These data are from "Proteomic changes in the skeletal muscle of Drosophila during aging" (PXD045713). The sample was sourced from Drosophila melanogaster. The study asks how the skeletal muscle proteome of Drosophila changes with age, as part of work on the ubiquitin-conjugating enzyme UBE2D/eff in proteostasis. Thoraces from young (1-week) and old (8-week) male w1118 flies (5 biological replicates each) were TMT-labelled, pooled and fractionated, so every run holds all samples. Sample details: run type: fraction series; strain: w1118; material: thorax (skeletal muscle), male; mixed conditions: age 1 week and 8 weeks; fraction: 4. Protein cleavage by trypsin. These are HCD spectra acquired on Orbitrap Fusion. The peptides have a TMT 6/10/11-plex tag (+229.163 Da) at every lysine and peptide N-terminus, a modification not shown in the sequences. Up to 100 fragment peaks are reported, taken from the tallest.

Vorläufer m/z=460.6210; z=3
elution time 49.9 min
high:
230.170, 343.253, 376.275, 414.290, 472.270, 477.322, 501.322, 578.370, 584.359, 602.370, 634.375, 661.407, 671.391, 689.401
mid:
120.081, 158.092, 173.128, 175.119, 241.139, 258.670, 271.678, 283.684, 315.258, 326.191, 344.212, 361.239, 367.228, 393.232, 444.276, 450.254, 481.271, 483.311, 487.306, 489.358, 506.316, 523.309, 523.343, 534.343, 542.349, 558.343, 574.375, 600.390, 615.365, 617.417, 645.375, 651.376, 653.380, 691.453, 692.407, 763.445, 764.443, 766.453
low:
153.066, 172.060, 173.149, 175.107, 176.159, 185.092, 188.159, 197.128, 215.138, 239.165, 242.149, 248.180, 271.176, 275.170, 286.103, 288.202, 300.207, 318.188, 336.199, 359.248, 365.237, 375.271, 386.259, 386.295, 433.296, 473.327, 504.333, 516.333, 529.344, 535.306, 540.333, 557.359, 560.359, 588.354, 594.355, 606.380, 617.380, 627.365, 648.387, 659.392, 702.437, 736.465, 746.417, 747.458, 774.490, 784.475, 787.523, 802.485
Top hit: LASTSLTTK
Assignment confidence: tentative
Lower-ranked matches: LASTSITTK (tentative)
Observed mass: 1378.841 Da
Fragment ions (best match):
int. LT-H2O	197.13
int. LT	215.14
cleaved tag	230.17
y2^2+	239.17
a1	315.26
b1	343.25
y1-NH3	359.25
y1	376.28
a2	386.30
b2	414.29
a3	473.33
y2	477.32
b3-H2O	483.31
b3	501.32
y3-H2O	560.36
a4	574.38
y3	578.37
b4-H2O	584.36
b4	602.37
a5	661.41
b5-H2O	671.39
b5	689.40
y4	691.45
a6	774.49
b6-H2O	784.48
b6	802.49